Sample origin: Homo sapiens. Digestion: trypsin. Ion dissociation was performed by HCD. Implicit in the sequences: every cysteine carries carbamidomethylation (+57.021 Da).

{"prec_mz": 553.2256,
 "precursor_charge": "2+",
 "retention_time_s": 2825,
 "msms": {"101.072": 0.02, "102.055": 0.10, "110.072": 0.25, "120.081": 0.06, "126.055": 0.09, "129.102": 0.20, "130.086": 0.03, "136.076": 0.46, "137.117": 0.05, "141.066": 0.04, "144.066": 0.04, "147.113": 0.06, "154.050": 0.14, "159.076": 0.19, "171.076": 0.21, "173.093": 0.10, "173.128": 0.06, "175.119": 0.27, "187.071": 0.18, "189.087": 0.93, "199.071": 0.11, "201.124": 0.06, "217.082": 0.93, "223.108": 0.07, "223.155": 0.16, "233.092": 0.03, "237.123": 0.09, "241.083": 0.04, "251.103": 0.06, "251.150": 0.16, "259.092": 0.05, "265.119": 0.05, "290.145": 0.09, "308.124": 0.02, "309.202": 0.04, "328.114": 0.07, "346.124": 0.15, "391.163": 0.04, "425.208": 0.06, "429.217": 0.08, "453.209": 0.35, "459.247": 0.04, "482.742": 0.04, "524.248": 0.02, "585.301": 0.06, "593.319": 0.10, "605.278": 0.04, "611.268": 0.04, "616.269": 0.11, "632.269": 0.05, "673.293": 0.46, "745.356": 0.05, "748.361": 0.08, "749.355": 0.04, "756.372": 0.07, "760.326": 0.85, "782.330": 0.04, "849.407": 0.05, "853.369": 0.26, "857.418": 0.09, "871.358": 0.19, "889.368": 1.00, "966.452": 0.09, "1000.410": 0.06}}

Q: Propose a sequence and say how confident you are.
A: SQ[+0.9840]ESGYYDR, very high

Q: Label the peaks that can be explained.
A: 102.055 -> imm E, 136.076 -> imm Y, 175.119 -> y1, 189.087 -> a2, 199.071 -> b2-H2O, 217.082 -> b2, 241.083 -> internal Q[+0.9840]E-H2O, 259.092 -> internal Q[+0.9840]E, 290.145 -> y2, 308.124 -> internal SGY, 328.114 -> b3-H2O, 346.124 -> b3, 453.209 -> y3, 616.269 -> y4, 673.293 -> y5, 760.326 -> y6, 871.358 -> y7-H2O, 889.368 -> y7

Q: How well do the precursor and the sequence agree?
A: That is an error of +0.6 ppm, since the calculated m/z is 553.2253.

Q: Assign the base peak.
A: m/z 889.368 is due to y7, that is, the last 7 residues (ESGYYDR), charge 1+.

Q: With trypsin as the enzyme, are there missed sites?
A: Missed sites: 0.

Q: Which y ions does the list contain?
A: y1, y2, y3, y4, y5, y6 and y7.